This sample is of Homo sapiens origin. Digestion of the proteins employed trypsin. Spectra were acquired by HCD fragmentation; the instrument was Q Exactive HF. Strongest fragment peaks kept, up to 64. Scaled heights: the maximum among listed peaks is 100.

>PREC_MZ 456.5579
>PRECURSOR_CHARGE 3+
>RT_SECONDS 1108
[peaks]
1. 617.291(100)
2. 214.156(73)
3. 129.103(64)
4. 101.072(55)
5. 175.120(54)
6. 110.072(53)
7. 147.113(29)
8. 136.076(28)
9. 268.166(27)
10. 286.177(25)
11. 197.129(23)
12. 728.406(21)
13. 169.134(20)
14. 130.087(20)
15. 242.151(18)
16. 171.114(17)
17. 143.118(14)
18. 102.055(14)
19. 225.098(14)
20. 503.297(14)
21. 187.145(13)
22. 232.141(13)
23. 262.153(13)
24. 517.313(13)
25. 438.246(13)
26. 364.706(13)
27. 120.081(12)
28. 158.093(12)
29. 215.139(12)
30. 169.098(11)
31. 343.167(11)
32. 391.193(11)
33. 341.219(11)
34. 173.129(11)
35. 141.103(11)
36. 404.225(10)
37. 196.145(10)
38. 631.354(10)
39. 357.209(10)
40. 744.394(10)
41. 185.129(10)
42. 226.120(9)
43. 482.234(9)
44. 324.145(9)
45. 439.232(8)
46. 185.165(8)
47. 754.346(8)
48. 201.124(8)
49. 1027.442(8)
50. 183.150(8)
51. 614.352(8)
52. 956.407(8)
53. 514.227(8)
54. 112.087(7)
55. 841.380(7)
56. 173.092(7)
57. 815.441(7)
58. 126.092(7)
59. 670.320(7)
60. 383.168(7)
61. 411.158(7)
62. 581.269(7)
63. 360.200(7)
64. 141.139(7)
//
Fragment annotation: 101.07: a1, 102.06: imm. E, 110.07: imm. H, 112.09: imm. R-NH3, 158.09: y1-NH3, 175.12: y1, 214.16: a2, 242.15: b2, 341.22: b3, 391.19: y3, 514.23: y9^2, 617.29: y5, 754.35: y6, 841.38: y7, 956.41: y8, 1027.44: y9
Likeliest peptide: [Carbamidomethyl]-ALVADSHPESER, probability 65%
Neutral mass: 1366.652 Da